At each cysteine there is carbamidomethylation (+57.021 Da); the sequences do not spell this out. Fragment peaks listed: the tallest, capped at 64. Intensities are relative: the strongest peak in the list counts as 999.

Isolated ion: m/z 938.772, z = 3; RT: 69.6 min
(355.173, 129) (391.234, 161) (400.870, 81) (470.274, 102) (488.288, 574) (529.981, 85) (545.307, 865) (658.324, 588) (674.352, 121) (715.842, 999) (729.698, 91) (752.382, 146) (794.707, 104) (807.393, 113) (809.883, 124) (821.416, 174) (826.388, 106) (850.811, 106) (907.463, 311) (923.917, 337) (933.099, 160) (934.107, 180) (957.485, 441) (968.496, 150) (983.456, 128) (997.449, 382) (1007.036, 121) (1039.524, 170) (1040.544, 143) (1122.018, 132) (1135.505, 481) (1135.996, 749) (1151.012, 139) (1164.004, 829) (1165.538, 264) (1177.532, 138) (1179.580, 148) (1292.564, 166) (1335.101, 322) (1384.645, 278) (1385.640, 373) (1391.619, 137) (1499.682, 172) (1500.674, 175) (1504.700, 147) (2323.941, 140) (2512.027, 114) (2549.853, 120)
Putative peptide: [-17.0265]-QSRPYRLATGSDDNCAAFFEGPPFK - 90%
PTMs: cyclisation to pyroglutamate on the N-terminus; Molecular formula: C125H180N34O39S; Intensity explained: 59%; Source protein: WD repeat-containing protein 1 (WDR1, O75083); Organism: Homo sapiens; Observed mass: 2813.294 Da; Residues the ladder does not order: Q1-R3, P4-D12, N14-A16, P23-K25
Annotation: b3+ at 355.173 | y3+ at 391.234 | y4-H2O+ at 470.274 | y4+ at 488.288 | y5+ at 545.307 | b12++ at 658.324 | y6+ at 674.352 | b13++ at 715.842 | y7+ at 821.416 | b17++ at 923.917 | precursor-NH3+++ at 933.099 | y8+ at 968.496 | b18++ at 997.449 | y9+ at 1039.524 | b20++ at 1135.505 | b21++ at 1164.004 | y12+ at 1384.645 | y12+ M+1 at 1385.640 | y13+ at 1499.682 | y13+ M+1 at 1500.674

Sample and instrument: In terms of species, the sample is from Homo sapiens. Experimental condition: strain: U2OS; treatment: hydroxyurea; time: 2 h; extract: His10-SUMO-2 conjugate purification (denaturing). Proteolysis was carried out with trypsin. The fragments were produced by HCD.